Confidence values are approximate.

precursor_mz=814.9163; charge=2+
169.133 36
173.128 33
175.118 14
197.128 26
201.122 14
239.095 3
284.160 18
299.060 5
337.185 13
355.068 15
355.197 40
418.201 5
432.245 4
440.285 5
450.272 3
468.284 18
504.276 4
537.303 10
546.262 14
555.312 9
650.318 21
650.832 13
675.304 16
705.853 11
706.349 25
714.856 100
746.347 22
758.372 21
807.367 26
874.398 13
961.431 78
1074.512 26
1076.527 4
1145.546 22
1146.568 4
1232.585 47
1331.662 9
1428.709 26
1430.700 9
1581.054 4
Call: TVPVSAISQAEQQDR (99%)
Mods: none | Molecular formula: C67H113N21O26 | Matched intensity: 80% | Bonds covered: 12 of 14 | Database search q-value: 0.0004 | Source protein: Phycobiliprotein ApcE (apcE, Q55544) | Protein positions: 19-33 | Species: Synechocystis sp. | Residues the ladder does not order: T1-V2, Q13-D14
Explained peaks: VP-CO internal at 169.133, a_2+ at 173.128, y_1+ at 175.118, VP internal at 197.128, b_2+ at 201.122, PVS internal at 284.160, PVSA internal at 355.197, y_3+ at 418.201, PVSAI internal at 468.284, b_6-H2O+ at 537.303, y_4+ at 546.262, b_6+ at 555.312, y_5+ at 675.304, y_13-H2O++ at 705.853, y_13-NH3++ at 706.349, y_13++ at 714.856, y_6+ at 746.347, y_7+ at 874.398, y_8+ at 961.431, y_9+ at 1074.512, y_10+ at 1145.546, y_11+ at 1232.585, y_12+ at 1331.662, y_13+ at 1428.709

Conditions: The sample derives from Synechocystis sp. PCC 6803 substr. GT-S. Sample conditions: treatment: BS3 chemical cross-linking. Enzyme: trypsin. These spectra were measured on Q Exactive HF.